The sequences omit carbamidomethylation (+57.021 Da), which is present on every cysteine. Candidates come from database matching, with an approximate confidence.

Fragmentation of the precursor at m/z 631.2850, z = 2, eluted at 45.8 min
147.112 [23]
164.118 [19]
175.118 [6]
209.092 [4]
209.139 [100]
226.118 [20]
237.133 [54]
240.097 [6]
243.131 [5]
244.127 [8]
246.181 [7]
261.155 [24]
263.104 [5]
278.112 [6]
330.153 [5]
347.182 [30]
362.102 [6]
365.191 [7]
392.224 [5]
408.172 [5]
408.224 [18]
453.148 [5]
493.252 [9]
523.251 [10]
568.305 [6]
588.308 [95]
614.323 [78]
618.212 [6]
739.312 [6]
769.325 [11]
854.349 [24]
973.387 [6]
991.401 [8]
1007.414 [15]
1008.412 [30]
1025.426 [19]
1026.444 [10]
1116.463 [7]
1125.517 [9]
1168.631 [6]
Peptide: HVQQMDDFNK, 99%
Modified residues: none | Calculated monoisotopic mass: 1260.5557 Da | Cleavages seen: 7 of 9 | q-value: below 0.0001 | Protein: Uncharacterized protein (B9G79_11535, A0A1Z3N9L0) | Residues: 131-140 | Protein's organism: Bdellovibrio bacteriovorus | Neutral mass: 1260.555 Da | Order taken from the database: H1-V2, M5-D6
Peak assignments: 147.112 y1, 261.155 y2, 408.224 y3, 523.251 y4, 769.325 y6, 1025.426 y8, 237.133 b2, 365.191 b3, 493.252 b4, 739.312 b6, 854.349 b7, 244.127 y2-NH3, 1007.414 y8-H2O, 1008.412 y8-NH3, 347.182 b3-H2O, 209.139 a2, 263.104 internal-DF, 362.102 internal-MDD

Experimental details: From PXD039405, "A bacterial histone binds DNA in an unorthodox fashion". Sample details: organism: Bdellovibrio bacteriovorus; material: cells; extract: whole cell extract; method: Q Exactive, HCD, 120 min gradient. Digestion was done with trypsin. The data were collected using HCD fragmentation.